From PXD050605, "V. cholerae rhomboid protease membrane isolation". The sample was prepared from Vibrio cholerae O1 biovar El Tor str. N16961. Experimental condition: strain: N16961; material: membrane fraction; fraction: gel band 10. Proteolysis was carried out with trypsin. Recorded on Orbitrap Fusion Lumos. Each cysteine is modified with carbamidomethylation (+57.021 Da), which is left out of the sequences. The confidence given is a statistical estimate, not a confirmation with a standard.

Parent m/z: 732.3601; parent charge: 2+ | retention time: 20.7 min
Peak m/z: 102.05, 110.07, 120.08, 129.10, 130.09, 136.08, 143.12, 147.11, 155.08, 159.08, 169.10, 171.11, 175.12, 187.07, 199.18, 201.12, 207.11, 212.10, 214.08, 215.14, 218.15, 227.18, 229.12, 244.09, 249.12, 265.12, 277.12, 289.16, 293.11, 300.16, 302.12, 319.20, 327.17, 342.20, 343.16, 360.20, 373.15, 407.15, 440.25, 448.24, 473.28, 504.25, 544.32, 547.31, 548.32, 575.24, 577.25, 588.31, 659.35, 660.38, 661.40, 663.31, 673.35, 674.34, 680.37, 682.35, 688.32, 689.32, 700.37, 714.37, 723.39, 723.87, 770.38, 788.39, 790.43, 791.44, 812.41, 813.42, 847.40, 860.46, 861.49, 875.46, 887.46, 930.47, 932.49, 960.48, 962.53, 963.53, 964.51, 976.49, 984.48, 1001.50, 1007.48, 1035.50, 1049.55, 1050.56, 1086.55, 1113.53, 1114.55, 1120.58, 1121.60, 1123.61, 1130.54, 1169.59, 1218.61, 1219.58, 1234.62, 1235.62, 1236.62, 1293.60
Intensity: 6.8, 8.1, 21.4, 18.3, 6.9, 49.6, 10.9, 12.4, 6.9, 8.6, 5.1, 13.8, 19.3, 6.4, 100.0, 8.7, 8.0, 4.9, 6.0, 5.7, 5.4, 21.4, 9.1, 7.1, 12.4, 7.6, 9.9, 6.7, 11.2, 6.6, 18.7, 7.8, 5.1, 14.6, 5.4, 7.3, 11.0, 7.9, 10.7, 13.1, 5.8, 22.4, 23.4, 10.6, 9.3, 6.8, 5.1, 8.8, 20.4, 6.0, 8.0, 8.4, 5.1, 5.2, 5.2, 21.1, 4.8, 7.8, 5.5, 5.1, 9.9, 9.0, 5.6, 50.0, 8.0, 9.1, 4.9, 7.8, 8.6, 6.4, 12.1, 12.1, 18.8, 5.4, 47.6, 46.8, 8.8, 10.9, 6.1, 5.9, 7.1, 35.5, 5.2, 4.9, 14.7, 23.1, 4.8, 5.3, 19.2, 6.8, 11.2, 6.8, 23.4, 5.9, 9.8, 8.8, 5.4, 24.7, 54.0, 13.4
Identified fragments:
y1 +R: 175.12
y3 +NA: 360.20
y4 +L: 473.28
y5 +A: 544.32
y6 +D: 659.35
y7 +E: 788.39
y8 +V: 887.46
y9 +N: 1001.50
y10 +E: 1130.54
y11 +Y: 1293.60
b2 +VA: 171.11
b5 +YEN: 577.25
y7-H2O: 770.38
y9-NH3: 984.48
y10-NH3: 1113.53
a2: 143.12
internal DAL: 300.16
internal ENV: 343.16
internal YEN: 407.15
immonium E: 102.05
immonium Y: 136.08
Ranking:
1. VAYENVEDALNAR [0.99]
Modified residues: none
Molecular formula: C62H98N18O23
Precursor mass error: +0.3 ppm
Matched intensity: 26%
Bonds covered: 10 of 12
Source protein: Adenosine deaminase (add, Q9KNI7)
Location: 79-91
Organism: Vibrio cholerae
Order not fixed by the main ion series: V1-A2, N11-A12
Apparently also in the isolation window: LIDASTAEIVETAK, 2+, precursor 730.90. Ions: y1 147.11, y2 218.15, b2 227.18, y3 319.20, b3 342.20, y4 448.24, y5 547.31, y12 1234.62